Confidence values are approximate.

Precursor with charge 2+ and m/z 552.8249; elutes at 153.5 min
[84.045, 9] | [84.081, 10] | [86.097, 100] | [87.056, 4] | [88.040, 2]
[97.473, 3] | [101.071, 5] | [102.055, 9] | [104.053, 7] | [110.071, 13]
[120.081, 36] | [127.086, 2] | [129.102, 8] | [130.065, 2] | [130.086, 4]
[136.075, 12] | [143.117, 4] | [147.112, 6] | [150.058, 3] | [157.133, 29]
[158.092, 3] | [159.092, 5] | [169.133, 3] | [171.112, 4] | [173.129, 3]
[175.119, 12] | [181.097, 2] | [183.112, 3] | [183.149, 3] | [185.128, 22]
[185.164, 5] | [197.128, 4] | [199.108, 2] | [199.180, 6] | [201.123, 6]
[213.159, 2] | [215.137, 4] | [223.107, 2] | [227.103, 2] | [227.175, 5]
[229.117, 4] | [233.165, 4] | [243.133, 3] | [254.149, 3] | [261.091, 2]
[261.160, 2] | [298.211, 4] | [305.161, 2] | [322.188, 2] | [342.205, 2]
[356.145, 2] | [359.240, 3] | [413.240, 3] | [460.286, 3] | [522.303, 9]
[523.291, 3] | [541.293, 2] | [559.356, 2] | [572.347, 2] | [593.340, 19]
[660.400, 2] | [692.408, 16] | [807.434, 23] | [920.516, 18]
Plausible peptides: {"ALLDVASLFR": "near certain, 99%"}
Modified residues: none
Error: +1.2 ppm
Share of listed intensity explained: 68%
Backbone bonds with an ion: 7 of 9
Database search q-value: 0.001
Termini: one end was not made by the enzyme
Residues the ladder does not order: A1-L2, S7-L8
Marked peaks: {"imm. L/I": 86.097, "imm. F": 120.081, "a2+": 157.133, "y7+": 807.434, "b2+": 185.128, "y5+": 593.340, "y8+": 920.516, "y6+": 692.408, "y1+": 175.119, "y4+": 522.303, "SL internal": 201.123, "LL-CO internal": 199.180, "LL internal": 227.175, "b3+": 298.211, "LD internal": 229.117, "VA-CO internal": 143.117, "LF-CO internal": 233.165, "VA internal": 171.112, "SL-CO internal": 173.129, "y1-NH3+": 158.092, "SL-H2O internal": 183.112, "b4+": 413.240, "y2+": 322.188, "y2-NH3+": 305.161, "LF internal": 261.160, "imm. D": 88.040}

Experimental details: The sample was sourced from Mus musculus. The sample: genotype: wild type. Digestion enzyme: trypsin. Note that the data were acquired on Q Exactive Plus with HCD fragmentation.